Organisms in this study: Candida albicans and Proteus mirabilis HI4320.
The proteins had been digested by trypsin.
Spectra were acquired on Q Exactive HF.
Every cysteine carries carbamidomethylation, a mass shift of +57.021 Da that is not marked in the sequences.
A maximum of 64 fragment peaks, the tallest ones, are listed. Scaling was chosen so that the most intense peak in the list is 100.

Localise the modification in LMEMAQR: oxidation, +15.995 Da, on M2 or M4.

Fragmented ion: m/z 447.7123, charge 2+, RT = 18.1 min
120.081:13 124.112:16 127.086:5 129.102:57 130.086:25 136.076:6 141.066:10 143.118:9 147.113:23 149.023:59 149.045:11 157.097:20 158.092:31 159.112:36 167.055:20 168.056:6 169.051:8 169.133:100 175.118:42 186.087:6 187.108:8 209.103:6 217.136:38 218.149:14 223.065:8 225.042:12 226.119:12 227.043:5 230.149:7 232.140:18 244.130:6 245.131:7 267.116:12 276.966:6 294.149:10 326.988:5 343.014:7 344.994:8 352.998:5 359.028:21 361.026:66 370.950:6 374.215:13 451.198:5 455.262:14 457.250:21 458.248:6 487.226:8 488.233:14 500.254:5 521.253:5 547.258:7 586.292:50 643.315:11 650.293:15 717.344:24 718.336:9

Judged by b2 at 245.131, y4 at 521.253 and y5 at 650.293, the fit is to M4 and not to M2. So it is M4: LMEM[Oxidation]AQR.

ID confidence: 0.98
Fragment annotation:
175.118 y1
374.215 y3
521.253 y4
650.293 y5
245.131 b2
158.092 y1-NH3
457.250 y4-CH4SO
586.292 y5-CH4SO
217.136 a2